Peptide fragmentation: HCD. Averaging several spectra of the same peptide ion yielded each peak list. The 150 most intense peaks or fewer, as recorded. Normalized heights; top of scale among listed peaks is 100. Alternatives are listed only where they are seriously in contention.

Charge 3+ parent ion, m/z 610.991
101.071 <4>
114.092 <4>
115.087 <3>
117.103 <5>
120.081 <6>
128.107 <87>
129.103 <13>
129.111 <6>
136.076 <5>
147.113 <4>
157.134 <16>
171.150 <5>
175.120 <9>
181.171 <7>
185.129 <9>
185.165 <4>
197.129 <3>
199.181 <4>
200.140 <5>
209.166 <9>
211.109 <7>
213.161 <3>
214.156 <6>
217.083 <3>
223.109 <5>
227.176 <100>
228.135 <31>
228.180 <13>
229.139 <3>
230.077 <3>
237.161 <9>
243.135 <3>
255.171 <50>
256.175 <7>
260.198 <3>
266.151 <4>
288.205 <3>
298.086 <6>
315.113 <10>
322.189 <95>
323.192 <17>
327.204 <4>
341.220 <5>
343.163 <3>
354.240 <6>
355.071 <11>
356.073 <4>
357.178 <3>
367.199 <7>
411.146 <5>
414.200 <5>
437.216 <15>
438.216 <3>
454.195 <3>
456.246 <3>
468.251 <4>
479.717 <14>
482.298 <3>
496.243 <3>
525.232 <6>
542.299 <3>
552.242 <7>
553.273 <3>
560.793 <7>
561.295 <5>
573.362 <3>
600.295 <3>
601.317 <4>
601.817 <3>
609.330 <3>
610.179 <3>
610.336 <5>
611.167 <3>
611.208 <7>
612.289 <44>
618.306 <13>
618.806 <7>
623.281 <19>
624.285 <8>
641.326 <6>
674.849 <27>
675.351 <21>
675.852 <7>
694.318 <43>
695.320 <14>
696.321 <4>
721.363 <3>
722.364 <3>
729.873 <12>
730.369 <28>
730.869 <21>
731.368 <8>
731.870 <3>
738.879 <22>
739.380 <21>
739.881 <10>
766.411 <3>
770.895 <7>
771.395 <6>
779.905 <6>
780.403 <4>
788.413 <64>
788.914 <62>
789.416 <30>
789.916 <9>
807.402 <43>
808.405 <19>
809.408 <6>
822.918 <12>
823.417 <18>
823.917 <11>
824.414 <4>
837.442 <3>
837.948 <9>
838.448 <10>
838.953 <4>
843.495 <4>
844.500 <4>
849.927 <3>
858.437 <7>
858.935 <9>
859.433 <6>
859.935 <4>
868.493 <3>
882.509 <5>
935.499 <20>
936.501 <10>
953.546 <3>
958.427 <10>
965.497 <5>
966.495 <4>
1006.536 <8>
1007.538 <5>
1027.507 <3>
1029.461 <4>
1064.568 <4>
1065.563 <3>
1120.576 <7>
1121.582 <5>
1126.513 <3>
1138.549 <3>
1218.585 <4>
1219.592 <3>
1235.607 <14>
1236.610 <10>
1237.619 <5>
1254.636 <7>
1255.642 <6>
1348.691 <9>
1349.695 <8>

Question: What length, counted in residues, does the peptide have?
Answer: The peptide has 16 residues.

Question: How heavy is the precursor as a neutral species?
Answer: Subtract 1.00728 from the m/z and multiply the result by 3: 1829.951 Da.

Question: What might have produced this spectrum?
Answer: [Acetyl]-LVVEIDNAKLAADDFR
Estimated confidence: 99%

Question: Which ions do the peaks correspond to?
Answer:
120.081,Imm-F
128.107,a1
129.111,Imm-R
157.134,internal LA-CO
175.120,y1
185.129,internal LA
200.140,internal AK
227.176,a2
228.180,a2 M+1
230.077,internal DN
237.161,b2-H2O
243.135,internal EI
255.171,b2
256.175,b2 M+1
322.189,y2
323.192,y2 M+1
343.163,internal IDN
354.240,b3
414.200,internal IDNA
437.216,y3
438.216,y3 M+1
468.251,y8++
552.242,y4
560.793,y10++
561.295,y10++ M+1
618.306,y11++
618.806,y11++ M+1
623.281,y5
624.285,y5 M+1
674.849,y12++
675.351,y12++ M+1
675.852,y12++ M+2
694.318,y6
695.320,y6 M+1
696.321,y6 M+2
730.369,y13-H2O++
730.869,y13-H2O++ M+1
731.368,y13-H2O++ M+2
731.870,y13-H2O++ M+3
779.905,y14-H2O++
780.403,y14-H2O++ M+1
807.402,y7
808.405,y7 M+1
809.408,y7 M+2
935.499,y8
936.501,y8 M+1
1006.536,y9
1007.538,y9 M+1
1120.576,y10
1121.582,y10 M+1
1218.585,y11-NH3
1219.592,y11-NH3 M+1
1235.607,y11
1236.610,y11 M+1
1237.619,y11 M+2
1348.691,y12
1349.695,y12 M+1

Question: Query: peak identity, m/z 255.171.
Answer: At m/z 255.171: b2, corresponding to the first 2 residues (LV), charge 1+.

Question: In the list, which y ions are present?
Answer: y1, y2, y3, y4, y5, y6, y7, y8, y9, y10, y11 and y12.

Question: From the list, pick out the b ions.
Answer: b2 and b3.

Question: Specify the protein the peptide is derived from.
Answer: Keratin, type I cuticular Ha5 (KRT35, Q92764), residues 168 to 183.